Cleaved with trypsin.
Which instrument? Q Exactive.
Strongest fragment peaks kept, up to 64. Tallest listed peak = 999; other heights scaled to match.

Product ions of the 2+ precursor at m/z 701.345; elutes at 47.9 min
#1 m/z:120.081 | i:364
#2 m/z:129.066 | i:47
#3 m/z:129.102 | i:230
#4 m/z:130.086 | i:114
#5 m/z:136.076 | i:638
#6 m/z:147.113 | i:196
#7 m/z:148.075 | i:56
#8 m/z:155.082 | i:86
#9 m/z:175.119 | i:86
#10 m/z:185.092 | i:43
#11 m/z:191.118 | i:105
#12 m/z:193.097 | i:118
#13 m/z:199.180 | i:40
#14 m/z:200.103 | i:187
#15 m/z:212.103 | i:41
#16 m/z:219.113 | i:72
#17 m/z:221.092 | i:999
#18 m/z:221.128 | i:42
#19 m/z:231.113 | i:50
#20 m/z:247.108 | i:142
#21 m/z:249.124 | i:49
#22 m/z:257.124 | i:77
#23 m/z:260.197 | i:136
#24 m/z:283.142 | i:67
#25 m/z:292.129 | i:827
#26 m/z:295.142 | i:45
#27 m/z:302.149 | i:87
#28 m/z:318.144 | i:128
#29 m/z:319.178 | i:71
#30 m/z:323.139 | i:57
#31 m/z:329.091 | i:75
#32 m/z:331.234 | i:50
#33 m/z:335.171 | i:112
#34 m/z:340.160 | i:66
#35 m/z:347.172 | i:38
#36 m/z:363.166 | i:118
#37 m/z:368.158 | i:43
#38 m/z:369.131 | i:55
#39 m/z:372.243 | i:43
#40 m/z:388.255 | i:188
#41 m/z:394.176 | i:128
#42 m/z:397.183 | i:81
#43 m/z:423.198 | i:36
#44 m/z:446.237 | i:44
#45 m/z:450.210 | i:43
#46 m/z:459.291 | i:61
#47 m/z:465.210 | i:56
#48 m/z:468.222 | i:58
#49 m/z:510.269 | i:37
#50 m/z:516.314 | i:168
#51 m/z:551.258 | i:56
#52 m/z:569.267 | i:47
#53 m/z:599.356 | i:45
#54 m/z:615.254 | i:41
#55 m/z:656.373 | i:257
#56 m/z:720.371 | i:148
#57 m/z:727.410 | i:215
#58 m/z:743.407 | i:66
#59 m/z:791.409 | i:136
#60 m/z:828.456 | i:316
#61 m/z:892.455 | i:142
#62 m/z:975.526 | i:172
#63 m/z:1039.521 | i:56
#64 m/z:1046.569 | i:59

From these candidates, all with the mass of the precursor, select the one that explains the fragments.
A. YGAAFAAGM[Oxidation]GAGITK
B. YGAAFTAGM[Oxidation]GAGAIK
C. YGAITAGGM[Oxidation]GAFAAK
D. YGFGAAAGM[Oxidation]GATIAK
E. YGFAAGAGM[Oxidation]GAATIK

Option B. Compare the matched b and y ions: 6 for A, 13 for B, 3 for C, 4 for D and 5 for E.

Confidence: 99%
Peak identities: 120.08 (imm F) | 129.07 (int. GA) | 129.10 (y1-H2O+) | 130.09 (y1-NH3+) | 136.08 (imm Y) | 147.11 (y1+) | 191.12 (int. AF-CO) | 193.10 (a2+) | 200.10 (int. GAA) | 219.11 (int. AF) | 221.09 (b2+) | 221.13 (int. FT-CO) | 231.11 (int. FT-H2O) | 249.12 (int. FT) | 257.12 (int. GAGA) | 260.20 (y2+) | 292.13 (b3+) | 331.23 (y3+) | 335.17 (a4+) | 347.17 (int. GAAF) | 363.17 (b4+) | 388.26 (y4+) | 459.29 (y5+) | 516.31 (y6+) | 656.37 (y8-CH4SO+) | 720.37 (y8+) | 727.41 (y9-CH4SO+) | 791.41 (y9+) | 828.46 (y10-CH4SO+) | 892.46 (y10+) | 975.53 (y11-CH4SO+) | 1039.52 (y11+) | 1046.57 (y12-CH4SO+)